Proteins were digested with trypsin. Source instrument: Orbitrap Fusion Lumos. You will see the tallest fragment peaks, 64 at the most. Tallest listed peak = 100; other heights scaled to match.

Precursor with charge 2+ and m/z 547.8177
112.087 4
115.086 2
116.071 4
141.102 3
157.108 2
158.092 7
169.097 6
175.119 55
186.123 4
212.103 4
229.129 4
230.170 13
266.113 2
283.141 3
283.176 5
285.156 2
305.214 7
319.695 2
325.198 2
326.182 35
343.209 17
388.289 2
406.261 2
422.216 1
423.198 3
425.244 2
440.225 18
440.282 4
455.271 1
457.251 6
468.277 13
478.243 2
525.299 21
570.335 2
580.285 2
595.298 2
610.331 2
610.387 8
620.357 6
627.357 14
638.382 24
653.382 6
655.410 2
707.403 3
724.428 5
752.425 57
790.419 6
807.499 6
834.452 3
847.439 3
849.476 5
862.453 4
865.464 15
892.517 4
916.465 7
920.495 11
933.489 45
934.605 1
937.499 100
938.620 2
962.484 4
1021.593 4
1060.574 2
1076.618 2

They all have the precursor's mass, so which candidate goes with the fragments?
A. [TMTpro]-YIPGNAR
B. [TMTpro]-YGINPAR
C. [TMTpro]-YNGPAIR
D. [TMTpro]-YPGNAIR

Best fit: B
b and y ions matched in the spectrum: 4 for A, 11 for B, 3 for C and 3 for D.

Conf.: 0.99
Fragment annotation:
112.09 imm. R-NH3
141.10 int PA-CO
157.11 y1-H2O
158.09 y1-NH3
169.10 int PA
175.12 y1
212.10 int NP
229.13 y4^2+
283.14 int NPA
285.16 int GIN
305.21 intact tag
325.20 y3-H2O
326.18 y3-NH3
343.21 y3
440.23 y4-NH3
440.28 a1
457.25 y4
468.28 b1
525.30 b2
570.34 y5
610.33 y6-NH3
610.39 a3
627.36 y6
638.38 b3
724.43 a4
752.43 b4
849.48 b5